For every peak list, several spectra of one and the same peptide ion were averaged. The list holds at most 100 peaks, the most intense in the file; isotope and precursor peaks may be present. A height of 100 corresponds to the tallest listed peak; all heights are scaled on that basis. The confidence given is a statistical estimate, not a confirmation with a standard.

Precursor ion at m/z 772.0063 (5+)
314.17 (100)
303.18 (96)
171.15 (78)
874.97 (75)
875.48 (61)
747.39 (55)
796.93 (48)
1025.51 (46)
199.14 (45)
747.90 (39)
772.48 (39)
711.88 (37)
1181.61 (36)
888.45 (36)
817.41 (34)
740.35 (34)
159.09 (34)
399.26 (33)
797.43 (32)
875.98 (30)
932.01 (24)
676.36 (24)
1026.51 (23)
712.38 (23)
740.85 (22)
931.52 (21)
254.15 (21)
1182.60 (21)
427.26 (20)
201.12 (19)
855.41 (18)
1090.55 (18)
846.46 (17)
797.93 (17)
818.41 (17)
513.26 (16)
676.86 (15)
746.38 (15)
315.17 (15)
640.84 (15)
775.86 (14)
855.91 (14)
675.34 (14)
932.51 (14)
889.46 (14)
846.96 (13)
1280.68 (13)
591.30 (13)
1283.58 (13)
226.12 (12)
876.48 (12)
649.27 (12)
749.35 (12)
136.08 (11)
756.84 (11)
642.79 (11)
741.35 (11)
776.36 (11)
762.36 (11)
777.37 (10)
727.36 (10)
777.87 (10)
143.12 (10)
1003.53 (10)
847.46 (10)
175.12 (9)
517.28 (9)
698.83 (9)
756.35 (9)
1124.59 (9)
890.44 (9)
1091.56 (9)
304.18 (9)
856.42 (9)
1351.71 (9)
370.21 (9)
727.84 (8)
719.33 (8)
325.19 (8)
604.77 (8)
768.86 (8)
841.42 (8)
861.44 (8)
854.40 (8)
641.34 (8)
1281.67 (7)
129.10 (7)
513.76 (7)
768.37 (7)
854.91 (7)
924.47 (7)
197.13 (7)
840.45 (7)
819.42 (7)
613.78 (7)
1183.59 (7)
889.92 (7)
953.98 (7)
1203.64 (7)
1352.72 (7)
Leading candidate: VVDIPQMGTHSTADTVGLTALGVVAAAVGVHAAASAVDQR
Reliability: 99%
Modified residues: none; Formula: C165H275N49O55S; Monoisotopic mass: 3854.9949 Da; Residues whose order the peaks leave open: P5-G17, L18-A20, S35-A36, V37-D38
Matched peaks: [(171.15, "a2"), (175.12, "y1"), (199.14, "b2"), (201.12, "int TV"), (226.12, "int PQ"), (303.18, "y2"), (304.18, "y2+i"), (314.17, "b3"), (315.17, "b3+i"), (399.26, "a4"), (427.26, "b4"), (513.26, "y10^2"), (513.76, "y10^2+i"), (517.28, "y4"), (591.30, "y12^2"), (640.84, "y13^2"), (641.34, "y13^2+i"), (675.34, "y6"), (676.36, "y14^2"), (676.86, "y14^2+i"), (711.88, "y15^2"), (712.38, "y15^2+i"), (746.38, "y7"), (747.39, "y16^2"), (747.90, "y16^2+i"), (768.37, "b15-18^2"), (768.86, "b15-17^2"), (796.93, "y17^2"), (797.43, "y17^2+i"), (797.93, "y17^2+2i"), (817.41, "y8"), (818.41, "y8+i"), (819.42, "y8+2i"), (846.46, "y18^2"), (846.96, "y18^2+i"), (847.46, "y18^2+2i"), (855.41, "b17^2"), (855.91, "b17^2+i"), (856.42, "b17^2+2i"), (874.97, "y19^2"), (875.48, "y19^2+i"), (875.98, "y19^2+2i"), (876.48, "y19^2+3i"), (888.45, "y9"), (889.46, "y9+i"), (931.52, "y20^2"), (932.01, "y20^2+i"), (932.51, "y20^2+2i"), (1025.51, "y10"), (1026.51, "y10+i"), (1124.59, "y11"), (1181.61, "y12"), (1182.60, "y12+i"), (1183.59, "y12+2i"), (1280.68, "y13"), (1281.67, "y13+i"), (1351.71, "y14"), (1352.72, "y14+i")]

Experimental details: Biological source: Escherichia coli. For these spectra the fragmentation method was HCD.